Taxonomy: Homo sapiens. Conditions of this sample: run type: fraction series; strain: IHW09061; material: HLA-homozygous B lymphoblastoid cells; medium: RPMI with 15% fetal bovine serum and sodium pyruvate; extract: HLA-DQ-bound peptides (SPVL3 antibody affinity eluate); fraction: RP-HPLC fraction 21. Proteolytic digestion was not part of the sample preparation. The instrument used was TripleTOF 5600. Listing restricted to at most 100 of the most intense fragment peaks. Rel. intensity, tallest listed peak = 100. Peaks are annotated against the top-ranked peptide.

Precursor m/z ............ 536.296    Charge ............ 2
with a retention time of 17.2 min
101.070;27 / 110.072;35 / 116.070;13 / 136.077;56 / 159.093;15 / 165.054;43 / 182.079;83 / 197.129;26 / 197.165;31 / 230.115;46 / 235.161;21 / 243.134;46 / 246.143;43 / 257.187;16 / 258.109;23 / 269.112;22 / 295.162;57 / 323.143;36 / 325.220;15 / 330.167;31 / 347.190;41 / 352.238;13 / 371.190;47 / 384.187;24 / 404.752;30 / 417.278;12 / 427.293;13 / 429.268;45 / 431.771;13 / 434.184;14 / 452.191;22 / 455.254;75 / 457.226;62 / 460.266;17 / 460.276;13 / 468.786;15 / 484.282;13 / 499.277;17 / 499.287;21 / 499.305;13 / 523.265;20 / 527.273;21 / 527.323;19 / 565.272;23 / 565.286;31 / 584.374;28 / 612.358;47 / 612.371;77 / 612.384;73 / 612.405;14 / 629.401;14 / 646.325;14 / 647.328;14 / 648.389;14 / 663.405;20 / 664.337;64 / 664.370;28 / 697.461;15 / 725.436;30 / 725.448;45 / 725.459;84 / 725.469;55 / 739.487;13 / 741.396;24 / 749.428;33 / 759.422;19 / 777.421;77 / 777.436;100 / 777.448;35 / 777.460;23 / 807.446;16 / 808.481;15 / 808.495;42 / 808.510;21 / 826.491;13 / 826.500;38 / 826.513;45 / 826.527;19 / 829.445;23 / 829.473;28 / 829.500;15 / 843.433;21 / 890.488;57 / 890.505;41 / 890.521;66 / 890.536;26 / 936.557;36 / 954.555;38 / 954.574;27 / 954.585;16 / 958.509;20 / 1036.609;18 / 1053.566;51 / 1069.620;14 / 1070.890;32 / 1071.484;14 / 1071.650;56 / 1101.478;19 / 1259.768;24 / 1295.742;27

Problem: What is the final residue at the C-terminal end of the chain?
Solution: Tyrosine, written Y.

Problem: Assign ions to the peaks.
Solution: {"y1+ +Y": 182.079, "y2+ +L": 295.162, "y7+": 829.445, "y8+ +E": 958.509, "b2+ +IE": 243.134, "b5+ +NAH": 565.272, "b6+ +V": 664.337, "b7+ +L": 777.421, "b8+ +L": 890.505, "b6-H2O+": 646.325, "b6-NH3+": 647.328, "b7-H2O+": 759.422, "a7+": 749.428, "parent-H2O++": 527.273, "imm. H": 110.072, "imm. Y": 136.077}

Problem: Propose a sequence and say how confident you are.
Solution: IENAHVLLY - 0.98